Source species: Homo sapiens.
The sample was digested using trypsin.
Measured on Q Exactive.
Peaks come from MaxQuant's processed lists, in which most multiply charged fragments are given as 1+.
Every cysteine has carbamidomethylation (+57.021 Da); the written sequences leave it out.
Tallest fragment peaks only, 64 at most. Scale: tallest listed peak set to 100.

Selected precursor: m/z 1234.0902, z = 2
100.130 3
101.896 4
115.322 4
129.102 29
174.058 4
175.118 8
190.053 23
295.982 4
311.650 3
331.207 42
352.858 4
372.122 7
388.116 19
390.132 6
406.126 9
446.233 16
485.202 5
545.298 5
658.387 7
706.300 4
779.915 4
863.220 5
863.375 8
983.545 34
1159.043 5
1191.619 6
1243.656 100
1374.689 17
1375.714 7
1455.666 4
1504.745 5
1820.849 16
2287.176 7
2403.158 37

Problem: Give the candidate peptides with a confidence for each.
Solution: {"[+42.0106]-M[+15.9949]ESLKTDTEMPYPEVIVDVGR": "secure, 99%"}

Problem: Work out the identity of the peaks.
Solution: {"175.12": "y1", "190.05": "b1", "331.21": "y3", "388.12": "b3-H2O", "406.13": "b3", "446.23": "y4", "545.30": "y5", "658.39": "y6", "863.38": "b7", "983.55": "y9", "1243.66": "y11", "1374.69": "y12", "1820.85": "y16"}

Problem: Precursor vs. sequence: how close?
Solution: The theoretical value, m/z 1234.0902, yields a relative error of 0.0 ppm.

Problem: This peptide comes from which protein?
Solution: Protein SLFN14 (SLFN14, P0C7P3), residues 1 to 21.